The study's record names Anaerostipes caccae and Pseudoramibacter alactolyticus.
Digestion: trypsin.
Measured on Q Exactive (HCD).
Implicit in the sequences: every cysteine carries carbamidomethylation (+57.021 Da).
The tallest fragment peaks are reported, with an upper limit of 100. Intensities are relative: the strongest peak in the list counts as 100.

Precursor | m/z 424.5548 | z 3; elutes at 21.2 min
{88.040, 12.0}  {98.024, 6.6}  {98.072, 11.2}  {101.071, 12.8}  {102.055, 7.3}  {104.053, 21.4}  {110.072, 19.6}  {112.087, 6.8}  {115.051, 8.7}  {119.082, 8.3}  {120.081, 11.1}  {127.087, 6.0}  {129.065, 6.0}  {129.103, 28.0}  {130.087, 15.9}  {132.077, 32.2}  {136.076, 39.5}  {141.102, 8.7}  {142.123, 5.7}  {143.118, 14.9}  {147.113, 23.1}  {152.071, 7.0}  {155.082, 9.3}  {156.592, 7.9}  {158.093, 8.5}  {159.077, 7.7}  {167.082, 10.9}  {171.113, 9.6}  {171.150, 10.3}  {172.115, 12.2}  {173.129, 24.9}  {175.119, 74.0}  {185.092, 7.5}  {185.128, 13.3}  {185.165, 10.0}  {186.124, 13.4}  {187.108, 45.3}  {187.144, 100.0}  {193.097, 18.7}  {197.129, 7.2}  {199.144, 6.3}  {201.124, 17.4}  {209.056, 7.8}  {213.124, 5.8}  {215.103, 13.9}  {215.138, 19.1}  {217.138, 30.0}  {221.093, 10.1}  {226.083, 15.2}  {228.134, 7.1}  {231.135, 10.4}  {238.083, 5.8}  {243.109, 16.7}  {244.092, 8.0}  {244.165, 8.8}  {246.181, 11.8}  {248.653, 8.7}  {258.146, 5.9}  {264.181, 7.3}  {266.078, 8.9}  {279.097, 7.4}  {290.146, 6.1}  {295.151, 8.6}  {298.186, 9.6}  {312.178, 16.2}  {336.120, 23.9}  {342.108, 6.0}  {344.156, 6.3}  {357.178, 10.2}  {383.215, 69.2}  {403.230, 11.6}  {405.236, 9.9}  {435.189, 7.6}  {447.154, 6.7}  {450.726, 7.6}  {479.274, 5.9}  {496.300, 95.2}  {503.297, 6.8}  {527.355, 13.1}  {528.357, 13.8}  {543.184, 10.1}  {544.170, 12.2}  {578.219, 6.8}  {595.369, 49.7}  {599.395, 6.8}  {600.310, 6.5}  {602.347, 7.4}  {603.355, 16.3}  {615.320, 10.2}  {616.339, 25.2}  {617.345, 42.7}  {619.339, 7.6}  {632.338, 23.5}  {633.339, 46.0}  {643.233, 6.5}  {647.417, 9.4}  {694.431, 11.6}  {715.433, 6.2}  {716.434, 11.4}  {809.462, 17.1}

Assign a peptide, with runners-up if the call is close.
NQGYDVVLAHR
Confidence: confident
Alternative assignments: n/a

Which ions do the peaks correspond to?
175.119 y1, 312.178 y2, 156.592 y2^2, 383.215 y3, 496.300 y4, 248.653 y4^2, 595.369 y5, 298.186 y5^2, 694.431 y6, 809.462 y7, 405.236 y7^2, 243.109 b2, 578.219 b5, 158.093 y1-NH3, 295.151 y2-NH3, 479.274 y4-NH3, 226.083 b2-NH3, 336.120 GYD internal, 435.189 GYDV internal, 88.040 imm D, 101.071 imm Q, 110.072 imm H, 112.087 imm R-NH3, 136.076 imm Y

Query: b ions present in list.
b2 and b5.

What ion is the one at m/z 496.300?
The ion observed at m/z 496.300 is y4. It represents the last 4 residues (LAHR), charge 1+.

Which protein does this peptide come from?
ABC transporter, substrate-binding protein, family 3 (ANACAC_02902, B0MHE0, Anaerostipes caccae), residues 67 to 77.

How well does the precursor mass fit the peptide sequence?
The error is +0.6 ppm, given a calculated m/z of 424.5546.